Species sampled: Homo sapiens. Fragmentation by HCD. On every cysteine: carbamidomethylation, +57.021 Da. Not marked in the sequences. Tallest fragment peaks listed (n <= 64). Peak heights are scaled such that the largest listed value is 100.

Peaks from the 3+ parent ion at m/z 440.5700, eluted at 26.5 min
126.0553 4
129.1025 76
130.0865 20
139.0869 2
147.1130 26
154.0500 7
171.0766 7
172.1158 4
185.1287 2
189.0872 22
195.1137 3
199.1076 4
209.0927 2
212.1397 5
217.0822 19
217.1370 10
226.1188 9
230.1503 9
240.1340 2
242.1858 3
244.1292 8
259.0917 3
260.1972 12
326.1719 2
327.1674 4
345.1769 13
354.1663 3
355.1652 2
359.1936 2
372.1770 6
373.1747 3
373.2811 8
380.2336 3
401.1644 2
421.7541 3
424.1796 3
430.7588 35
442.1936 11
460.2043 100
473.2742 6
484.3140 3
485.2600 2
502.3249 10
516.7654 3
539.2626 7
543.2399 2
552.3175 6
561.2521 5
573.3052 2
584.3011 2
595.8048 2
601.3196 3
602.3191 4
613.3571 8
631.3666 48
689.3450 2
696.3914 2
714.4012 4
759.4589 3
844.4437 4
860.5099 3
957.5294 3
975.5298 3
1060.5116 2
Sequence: SEKDTKEEILK, probability 90%
Bond coverage: 9 of 10; Precursor neutral mass: 1318.688 Da
Ions assigned: 129.1025 y1-H2O, 130.0865 y1-NH3, 147.1130 y1, 189.0872 a2, 212.1397 internal TK-H2O, 217.0822 b2, 230.1503 internal TK, 242.1858 y2-H2O, 244.1292 internal KD, 259.0917 internal EE, 260.1972 y2, 327.1674 b3-H2O, 345.1769 b3, 354.1663 internal EEI-H2O, 359.1936 internal TKE, 372.1770 internal EEI, 373.1747 internal EKD, 373.2811 y3, 380.2336 y6++, 421.7541 y7-H2O++, 430.7588 y7++, 442.1936 b4-H2O, 460.2043 b4, 473.2742 internal KDTK, 484.3140 y4-H2O, 485.2600 internal EEIL, 502.3249 y4, 543.2399 b5-H2O, 552.3175 y9++, 561.2521 b5, 613.3571 y5-H2O, 631.3666 y5, 689.3450 b6, 759.4589 y6, 860.5099 y7, 957.5294 y8-H2O, 975.5298 y8, 1060.5116 b9